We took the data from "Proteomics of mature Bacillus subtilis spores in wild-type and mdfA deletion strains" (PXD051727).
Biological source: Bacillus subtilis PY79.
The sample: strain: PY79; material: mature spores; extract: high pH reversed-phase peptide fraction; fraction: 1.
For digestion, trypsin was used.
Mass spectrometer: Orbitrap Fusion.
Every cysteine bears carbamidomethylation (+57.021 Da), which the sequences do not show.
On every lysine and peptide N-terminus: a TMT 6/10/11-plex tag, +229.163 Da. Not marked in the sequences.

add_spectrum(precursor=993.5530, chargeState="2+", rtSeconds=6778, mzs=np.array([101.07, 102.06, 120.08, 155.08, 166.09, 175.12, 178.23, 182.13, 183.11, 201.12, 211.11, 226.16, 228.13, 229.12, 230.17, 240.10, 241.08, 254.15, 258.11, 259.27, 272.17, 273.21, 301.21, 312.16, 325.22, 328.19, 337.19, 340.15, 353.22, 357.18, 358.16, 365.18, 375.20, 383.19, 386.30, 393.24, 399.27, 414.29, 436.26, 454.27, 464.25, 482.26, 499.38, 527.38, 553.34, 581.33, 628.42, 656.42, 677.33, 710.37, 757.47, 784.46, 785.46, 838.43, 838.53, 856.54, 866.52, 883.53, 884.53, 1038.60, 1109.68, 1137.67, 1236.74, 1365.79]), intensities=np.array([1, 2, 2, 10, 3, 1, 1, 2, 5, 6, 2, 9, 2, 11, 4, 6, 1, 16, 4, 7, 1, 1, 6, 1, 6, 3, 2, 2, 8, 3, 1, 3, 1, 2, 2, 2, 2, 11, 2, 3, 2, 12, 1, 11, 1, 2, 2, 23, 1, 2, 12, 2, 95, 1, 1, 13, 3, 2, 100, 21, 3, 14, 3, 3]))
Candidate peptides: {"ALLEEVPGVVEVEQVF": "99%"}
Bond coverage: 11 of 15
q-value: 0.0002
Observed mass: 1985.091 Da
Peaks accounted for: 101.07 (immonium Q), 102.06 (immonium E), 120.08 (immonium F), 155.08 (internal PG), 166.09 (y1+), 201.12 (internal EV-CO), 211.11 (internal EV-H2O), 228.13 (internal QV), 229.12 (internal EV), 230.17 (intact tag), 240.10 (internal EQ-H2O), 254.15 (internal VPG), 258.11 (internal EQ), 273.21 (a1+), 301.21 (b1+), 328.19 (internal VVE), 340.15 (internal EEV-H2O), 353.22 (internal VPGV), 357.18 (internal VEQ), 358.16 (internal EEV), 375.20 (y3-H2O+), 383.19 (internal EVPG), 386.30 (a2+), 414.29 (b2+), 482.26 (internal PGVVE), 499.38 (a3+), 527.38 (b3+), 581.33 (internal PGVVEV), 628.42 (a4+), 656.42 (b4+), 757.47 (a5+), 785.46 (b5+), 856.54 (a6+), 866.52 (b6-H2O+), 884.53 (b6+), 1038.60 (b8+), 1109.68 (a9+), 1137.67 (b9+), 1236.74 (b10+), 1365.79 (b11+)